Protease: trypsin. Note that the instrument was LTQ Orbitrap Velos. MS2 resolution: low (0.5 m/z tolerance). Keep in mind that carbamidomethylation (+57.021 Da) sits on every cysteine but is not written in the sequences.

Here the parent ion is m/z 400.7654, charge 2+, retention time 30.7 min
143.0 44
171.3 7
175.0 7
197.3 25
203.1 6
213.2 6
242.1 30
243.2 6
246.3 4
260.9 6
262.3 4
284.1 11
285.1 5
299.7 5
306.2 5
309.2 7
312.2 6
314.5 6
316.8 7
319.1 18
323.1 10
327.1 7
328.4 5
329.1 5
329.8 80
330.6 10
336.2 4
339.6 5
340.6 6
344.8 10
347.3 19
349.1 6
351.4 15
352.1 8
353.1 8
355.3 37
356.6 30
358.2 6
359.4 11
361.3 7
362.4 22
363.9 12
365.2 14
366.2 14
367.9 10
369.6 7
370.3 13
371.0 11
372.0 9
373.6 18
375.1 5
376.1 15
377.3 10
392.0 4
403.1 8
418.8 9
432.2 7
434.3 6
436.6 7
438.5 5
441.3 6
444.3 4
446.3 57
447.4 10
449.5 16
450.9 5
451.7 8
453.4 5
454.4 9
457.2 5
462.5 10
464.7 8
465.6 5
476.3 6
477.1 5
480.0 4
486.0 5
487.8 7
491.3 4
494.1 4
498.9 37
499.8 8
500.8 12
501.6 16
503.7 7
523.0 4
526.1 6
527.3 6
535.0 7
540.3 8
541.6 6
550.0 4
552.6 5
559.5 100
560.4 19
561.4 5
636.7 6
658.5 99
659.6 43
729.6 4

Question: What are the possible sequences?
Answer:
1) AAVLVTVK (98%)

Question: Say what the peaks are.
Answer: y3 347.3, y4 446.3, y5 559.5, y6 658.5, y6^2+ 329.8, y7 729.6, b2 143.0, b3 242.1, b4 355.3, b5 454.4, y4 M+1 447.4, y5 M+1 560.4, y6 M+1 659.6